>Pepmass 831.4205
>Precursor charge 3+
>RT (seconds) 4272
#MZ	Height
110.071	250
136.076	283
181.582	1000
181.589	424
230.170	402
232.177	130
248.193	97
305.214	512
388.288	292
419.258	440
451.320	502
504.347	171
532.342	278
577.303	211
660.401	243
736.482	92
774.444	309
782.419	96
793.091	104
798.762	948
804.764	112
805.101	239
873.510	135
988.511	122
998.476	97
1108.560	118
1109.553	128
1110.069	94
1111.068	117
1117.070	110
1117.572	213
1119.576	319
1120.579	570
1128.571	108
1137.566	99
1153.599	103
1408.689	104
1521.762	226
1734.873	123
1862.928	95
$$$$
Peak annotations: y1 +K(+304.21) at 451.320 | y6++ at 577.303 | b1 +(+304.21)-N at 419.258 | b2 +I at 532.342 | b3 +Q at 660.401 | b4 +N at 774.444 | b5 +V at 873.510 | b7 +LS(+79.97) at 1153.599 | y9-H3PO4 at 1408.689 | y10-H3PO4 at 1521.762 | y12-H3PO4 at 1734.873 | y13-H3PO4 at 1862.928 | y14-H3PO4++ at 988.511 | a2 at 504.347 | precursor-H3PO4+++ at 798.762 | whole tag at 305.214
Top candidate: (+304.21)-NIQNVLS(+79.97)ADC(+57.02)EERQK(+304.21) (99%)
Molecular formula: C88[13C]14H173N26[15N]4O37PS | Calculated monoisotopic mass: 2491.2387 Da | Precursor mass error: +0.4 ppm | Intensity explained: 45% | Cleavages seen: 8 of 14 | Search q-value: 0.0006 | Source protein: protein-serine/threonine phosphatase (PF3D7_1355700, Q8IDE5) | Precursor neutral mass: 2491.240 Da

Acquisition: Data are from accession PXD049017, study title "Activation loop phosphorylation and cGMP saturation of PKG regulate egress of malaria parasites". Sample origin: Plasmodium falciparum 3D7. Recorded for this sample: strain: 3D7; material: schizonts; treatment: compound 2 for 2 h then washout for 15 min; extract: phosphopeptides (SMOAC TiO2 and Fe-NTA), high pH reversed-phase fraction; tmt mix: PKG-GFP control, pkg T695A and pkg T695E lines (rapamycin treated), 3 biological x 2 technical replicates; fraction: 4. Digestion was done with trypsin. Recorded with HCD fragmentation (instrument: Orbitrap Eclipse).